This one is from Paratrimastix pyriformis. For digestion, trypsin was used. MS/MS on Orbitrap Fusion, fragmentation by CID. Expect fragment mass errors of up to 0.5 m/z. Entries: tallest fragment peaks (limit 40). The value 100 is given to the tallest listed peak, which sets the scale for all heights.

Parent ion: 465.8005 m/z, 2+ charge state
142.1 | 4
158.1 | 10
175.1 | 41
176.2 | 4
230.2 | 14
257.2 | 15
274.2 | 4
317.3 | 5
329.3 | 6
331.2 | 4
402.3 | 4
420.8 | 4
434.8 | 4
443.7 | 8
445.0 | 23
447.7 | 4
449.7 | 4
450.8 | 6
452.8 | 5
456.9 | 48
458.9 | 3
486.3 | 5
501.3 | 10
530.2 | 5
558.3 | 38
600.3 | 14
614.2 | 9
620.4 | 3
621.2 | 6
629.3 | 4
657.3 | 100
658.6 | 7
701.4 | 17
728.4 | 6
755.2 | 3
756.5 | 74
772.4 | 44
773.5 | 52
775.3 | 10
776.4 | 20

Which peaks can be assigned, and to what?
175.1 → y(1) +R
274.2 → y(2) +V
600.3 → y(6)
402.3 → b(2) +[+229.1629]-TA
501.3 → b(3) +V
657.3 → b(5) +VG
756.5 → b(6) +V
158.1 → y(1)-NH3
257.2 → y(2)-NH3
629.3 → a(5)
456.9 → parent-H2O^2+

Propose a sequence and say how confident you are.
[+229.1629]-TAVVGVR [fairly high]; alternatively [+229.1629]-TLVGGVR [very low]